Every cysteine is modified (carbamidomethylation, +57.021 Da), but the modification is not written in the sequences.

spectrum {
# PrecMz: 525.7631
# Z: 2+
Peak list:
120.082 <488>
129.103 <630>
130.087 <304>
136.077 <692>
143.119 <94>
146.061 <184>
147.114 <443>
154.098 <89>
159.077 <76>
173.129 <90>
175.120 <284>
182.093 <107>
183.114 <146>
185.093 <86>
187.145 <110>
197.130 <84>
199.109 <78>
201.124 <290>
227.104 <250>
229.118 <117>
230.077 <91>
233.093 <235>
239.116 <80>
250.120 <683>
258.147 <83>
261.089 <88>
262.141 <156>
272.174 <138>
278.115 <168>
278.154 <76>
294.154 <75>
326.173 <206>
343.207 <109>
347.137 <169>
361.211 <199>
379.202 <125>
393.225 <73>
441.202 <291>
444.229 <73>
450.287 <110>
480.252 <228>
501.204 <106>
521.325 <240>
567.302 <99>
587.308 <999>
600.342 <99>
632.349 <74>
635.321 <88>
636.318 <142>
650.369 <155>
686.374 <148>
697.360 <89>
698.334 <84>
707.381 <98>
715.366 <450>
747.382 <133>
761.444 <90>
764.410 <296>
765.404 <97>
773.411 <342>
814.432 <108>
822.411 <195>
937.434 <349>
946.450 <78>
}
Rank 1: IDDNITTMK
Estimated confidence: near certain
Mods: none | Mass error: +5.1 ppm | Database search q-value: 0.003 | Neutral mass: 1049.512 Da
Explained peaks:
mz,ion
147.114,y1
278.154,y2
379.202,y3
480.252,y4
707.381,y6
822.411,y7
937.434,y8
229.118,b2
129.103,y1-H2O
130.087,y1-NH3
201.124,a2
Probably mixed in: NYSVPEVDK (2+), giving y2 262.141, b2 278.115, y3 361.211, y5 587.308, y6 686.374, y7 773.411

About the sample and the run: Taxonomy: Arabidopsis thaliana. The sample: strain: Col-0; genotype: wild type; material: seedlings (cotyledons); treatment: lincomycin; time: 6 days after sowing; extract: soluble protein fraction. The proteins had been digested by trypsin. The instrument was Q Exactive.